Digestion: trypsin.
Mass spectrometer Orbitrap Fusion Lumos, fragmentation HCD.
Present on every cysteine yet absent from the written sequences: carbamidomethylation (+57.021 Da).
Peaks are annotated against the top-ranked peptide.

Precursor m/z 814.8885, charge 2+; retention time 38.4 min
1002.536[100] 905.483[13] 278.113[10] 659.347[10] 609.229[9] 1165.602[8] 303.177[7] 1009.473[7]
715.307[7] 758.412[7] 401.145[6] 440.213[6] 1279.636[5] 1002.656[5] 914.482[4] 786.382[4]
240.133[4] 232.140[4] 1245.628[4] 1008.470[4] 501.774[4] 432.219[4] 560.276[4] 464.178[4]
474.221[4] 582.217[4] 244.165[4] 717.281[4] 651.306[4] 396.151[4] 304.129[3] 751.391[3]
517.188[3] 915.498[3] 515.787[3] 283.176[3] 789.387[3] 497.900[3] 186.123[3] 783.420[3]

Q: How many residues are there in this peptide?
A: 13 residues in total.

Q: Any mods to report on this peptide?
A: The answer is no.

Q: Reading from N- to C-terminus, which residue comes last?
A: R (arginine).

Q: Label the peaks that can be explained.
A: 303.177 y2+ +QR; 432.219 y3+ +E; 560.276 y4+ +Q; 659.347 y5+ +V; 758.412 y6+ +V; 905.483 y7+ +F; 1002.536 y8+ +P; 501.774 y8++; 1165.602 y9+ +Y; 1279.636 y10+ +N; 464.178 b4+; 609.229 b5-H2O+; 278.113 internal YN

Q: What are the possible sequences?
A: EGYNYPFVVQEQR
Est. probability: 99%
Alternatives: nothing close

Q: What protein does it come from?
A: Uncharacterized protein (CTHT_0030690, G0S448, Chaetomium thermophilum), residues 606 to 618.

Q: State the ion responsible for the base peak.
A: At m/z 1002.536 the ion is y8+, which denotes the last 8 residues (PFVVQEQR), charge 1+.